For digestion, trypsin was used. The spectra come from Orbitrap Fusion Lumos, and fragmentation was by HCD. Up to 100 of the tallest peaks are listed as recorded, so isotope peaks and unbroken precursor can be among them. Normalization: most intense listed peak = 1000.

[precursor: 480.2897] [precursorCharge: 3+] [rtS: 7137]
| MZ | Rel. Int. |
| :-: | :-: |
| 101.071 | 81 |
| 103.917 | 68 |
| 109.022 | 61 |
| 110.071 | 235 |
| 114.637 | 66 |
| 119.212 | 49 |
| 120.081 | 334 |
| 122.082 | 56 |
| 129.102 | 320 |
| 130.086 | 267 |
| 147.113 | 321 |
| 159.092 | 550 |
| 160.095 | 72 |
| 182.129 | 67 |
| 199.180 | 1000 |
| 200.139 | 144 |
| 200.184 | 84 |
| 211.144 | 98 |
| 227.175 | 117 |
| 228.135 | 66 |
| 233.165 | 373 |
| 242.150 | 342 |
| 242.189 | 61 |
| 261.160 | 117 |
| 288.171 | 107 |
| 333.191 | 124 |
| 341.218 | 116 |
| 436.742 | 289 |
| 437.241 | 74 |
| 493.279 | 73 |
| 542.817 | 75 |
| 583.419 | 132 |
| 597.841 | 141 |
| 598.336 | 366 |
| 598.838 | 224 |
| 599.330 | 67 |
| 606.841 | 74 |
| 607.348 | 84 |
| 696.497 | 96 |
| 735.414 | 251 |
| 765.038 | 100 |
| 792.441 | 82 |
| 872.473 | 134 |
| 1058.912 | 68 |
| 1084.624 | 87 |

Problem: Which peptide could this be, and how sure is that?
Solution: {"LLQVLHALFAWK": "99%"}

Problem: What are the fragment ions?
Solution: Q immonium = 101.071, H immonium = 110.071, F immonium = 120.081, y1-H2O = 129.102, y1-NH3 = 130.086, y1 = 147.113, W immonium = 159.092, W immonium M+1 = 160.095, a2 = 199.180, internal QV-CO = 200.139, a2 M+1 = 200.184, b2 = 227.175, internal QV = 228.135, internal LF-CO = 233.165, internal LQ = 242.150, internal LF = 261.160, y2 = 333.191, internal LQV = 341.218, y7++ = 436.742, y7++ M+1 = 437.241, y8++ = 493.279, y9++ = 542.817, y10-NH3++ = 598.336, y10-NH3++ M+1 = 598.838, y10++ = 606.841, y6 = 735.414, y7 = 872.473, y9 = 1084.624